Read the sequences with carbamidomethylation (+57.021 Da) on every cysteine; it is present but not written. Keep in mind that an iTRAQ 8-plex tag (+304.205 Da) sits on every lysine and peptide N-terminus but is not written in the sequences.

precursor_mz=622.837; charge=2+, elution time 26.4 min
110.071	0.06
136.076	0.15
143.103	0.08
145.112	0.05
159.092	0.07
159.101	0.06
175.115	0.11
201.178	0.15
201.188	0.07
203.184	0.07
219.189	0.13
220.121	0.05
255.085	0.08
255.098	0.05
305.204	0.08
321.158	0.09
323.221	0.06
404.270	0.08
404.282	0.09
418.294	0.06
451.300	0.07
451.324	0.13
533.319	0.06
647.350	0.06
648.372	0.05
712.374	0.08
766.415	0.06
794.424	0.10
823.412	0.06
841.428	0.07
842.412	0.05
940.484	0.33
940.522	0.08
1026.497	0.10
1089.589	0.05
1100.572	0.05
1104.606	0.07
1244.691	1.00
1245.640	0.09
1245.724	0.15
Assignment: VENFLYR (0.95)
Chemical formula: C51[13C]7H89N14[15N]O15
Calculated mass: 1243.6868 Da
Share of listed intensity explained: 43%
Bond coverage: 5 of 6
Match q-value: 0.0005
Observed mass: 1243.659 Da
Residues whose order the peaks leave open: L5-Y6
Peak annotations: y1 at 175.115 | y5 at 712.374 | y6 at 841.428 | b1 at 404.282 | b2 at 533.319 | b3 at 647.350 | b4 at 794.424 | y2-NH3 at 321.158 | y6-H2O at 823.412 | prec at 1244.691 | imm(Y) at 136.076

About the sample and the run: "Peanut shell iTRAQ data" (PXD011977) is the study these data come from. Organism: Arachis hypogaea. Sample conditions: run type: fraction series; material: shell; extract: high-pH reversed-phase peptide fraction; itraq channels: mixed treatment conditions. Peptides were generated by digestion with trypsin. The data come from TripleTOF 5600.